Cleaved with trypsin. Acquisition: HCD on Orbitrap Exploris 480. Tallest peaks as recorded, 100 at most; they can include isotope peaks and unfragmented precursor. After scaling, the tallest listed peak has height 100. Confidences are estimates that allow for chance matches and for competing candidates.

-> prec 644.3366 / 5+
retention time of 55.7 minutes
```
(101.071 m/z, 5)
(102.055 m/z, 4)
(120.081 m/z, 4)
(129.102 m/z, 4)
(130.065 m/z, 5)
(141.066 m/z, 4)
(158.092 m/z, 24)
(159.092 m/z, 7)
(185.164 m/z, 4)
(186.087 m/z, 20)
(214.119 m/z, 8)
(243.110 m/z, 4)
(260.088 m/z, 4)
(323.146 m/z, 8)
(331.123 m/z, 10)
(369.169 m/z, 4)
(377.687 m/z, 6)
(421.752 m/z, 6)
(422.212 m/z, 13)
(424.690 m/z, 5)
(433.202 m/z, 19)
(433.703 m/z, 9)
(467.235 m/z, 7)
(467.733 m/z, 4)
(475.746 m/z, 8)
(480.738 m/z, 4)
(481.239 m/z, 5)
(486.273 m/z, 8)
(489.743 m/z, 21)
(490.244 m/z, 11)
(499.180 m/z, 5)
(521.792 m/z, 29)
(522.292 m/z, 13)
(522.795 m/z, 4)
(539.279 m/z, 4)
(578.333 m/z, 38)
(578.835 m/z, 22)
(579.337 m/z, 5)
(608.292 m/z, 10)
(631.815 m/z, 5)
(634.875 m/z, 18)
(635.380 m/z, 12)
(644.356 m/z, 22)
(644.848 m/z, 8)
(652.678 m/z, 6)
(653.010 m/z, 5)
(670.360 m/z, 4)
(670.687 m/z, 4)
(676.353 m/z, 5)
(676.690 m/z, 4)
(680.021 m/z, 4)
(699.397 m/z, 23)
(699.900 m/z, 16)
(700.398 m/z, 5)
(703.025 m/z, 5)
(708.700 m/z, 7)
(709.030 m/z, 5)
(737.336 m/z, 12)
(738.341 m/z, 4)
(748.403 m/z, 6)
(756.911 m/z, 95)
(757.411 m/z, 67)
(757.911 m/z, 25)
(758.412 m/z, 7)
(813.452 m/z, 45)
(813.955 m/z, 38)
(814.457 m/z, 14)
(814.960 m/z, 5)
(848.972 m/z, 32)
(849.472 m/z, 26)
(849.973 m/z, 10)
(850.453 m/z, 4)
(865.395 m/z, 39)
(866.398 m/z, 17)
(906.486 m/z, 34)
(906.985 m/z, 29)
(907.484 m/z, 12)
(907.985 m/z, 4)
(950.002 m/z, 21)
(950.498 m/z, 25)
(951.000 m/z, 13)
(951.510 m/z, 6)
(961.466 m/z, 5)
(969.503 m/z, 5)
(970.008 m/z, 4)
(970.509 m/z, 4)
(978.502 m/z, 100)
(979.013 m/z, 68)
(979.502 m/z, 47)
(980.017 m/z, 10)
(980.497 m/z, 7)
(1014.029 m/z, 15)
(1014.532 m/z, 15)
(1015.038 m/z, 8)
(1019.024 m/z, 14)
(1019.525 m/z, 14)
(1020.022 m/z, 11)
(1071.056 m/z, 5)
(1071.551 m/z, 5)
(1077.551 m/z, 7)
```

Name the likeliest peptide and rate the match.
ANHVWEQLVNAGSDAIDEIIAEASKPRQR (0.99)

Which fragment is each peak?
- 978.502: y18(2+)
- 756.911: y13(2+)
- 979.013: y18(2+) M+1
- 757.411: y13(2+) M+1
- 813.452: y14(2+)
- 865.395: b7
- 578.333: y10(2+)
- 813.955: y14(2+) M+1
- 906.486: y16(2+)
- 848.972: y15(2+)
- 521.792: y9(2+)
- 906.985: y16(2+) M+1
- 849.472: y15(2+) M+1
- 757.911: y13(2+) M+2
- 950.498: y17(2+) M+1
- 158.092: a2
- 699.397: y12(2+)
- 578.835: y10(2+) M+1
- 950.002: y17(2+)
- 489.743: b8(2+)
- 186.087: b2
- 433.202: b7(2+)
- 634.875: y11(2+)
- 866.398: b7 M+1
- 699.900: y12(2+) M+1
- 1014.532: y19(2+) M+1
- 1014.029: y19(2+)
- 814.457: y14(2+) M+2
- 522.292: y9(2+) M+1
- 422.212: b4
- 951.000: y17(2+) M+2
- 737.336: b6
- 907.484: y16(2+) M+2
- 635.380: y11(2+) M+1
- 490.244: b8(2+) M+1
- 849.973: y15(2+) M+2
- 608.292: b5
- 331.123: int. AGSD
- 433.703: b7(2+) M+1
- 1015.038: y19(2+) M+2
- 323.146: b3
- 486.273: y8(2+)
- 214.119: int. VN
- 1077.551: b9
- 758.412: y13(2+) M+3
- 159.092: W immonium
- 421.752: y7(2+)
- 951.510: y17(2+) M+3
- 748.403: y13-17(2+)
- 652.678: y18(3+)
- 481.239: b8-17(2+)
- 700.398: y12(2+) M+2
- 1071.551: y20(2+) M+1
- 653.010: y18(3+) M+1
- 631.815: b11(2+)
- 676.353: y19(3+)
- 969.503: y18-18(2+)
- 579.337: y10(2+) M+2
- 1071.056: y20(2+)
- 814.960: y14(2+) M+3
- 961.466: b8-17
- 424.690: b7-17(2+)
- 101.071: Q immonium
- 970.008: y18-18(2+) M+1
- 738.341: b6 M+1
- 539.279: b9(2+)
- 522.795: y9(2+) M+2
- 260.088: int. GSD
- 970.509: y18-18(2+) M+2
- 480.738: b8-18(2+)
- 102.055: E immonium
- 369.169: b6(2+)
- 243.110: int. NAG
- 907.985: y16(2+) M+3
- 676.690: y19(3+) M+1

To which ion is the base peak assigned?
At m/z 978.502: y18(2+), corresponding to the last 18 residues (GSDAIDEIIAEASKPRQR), charge 2+.

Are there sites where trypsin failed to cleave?
The number of missed sites is 1: after R27.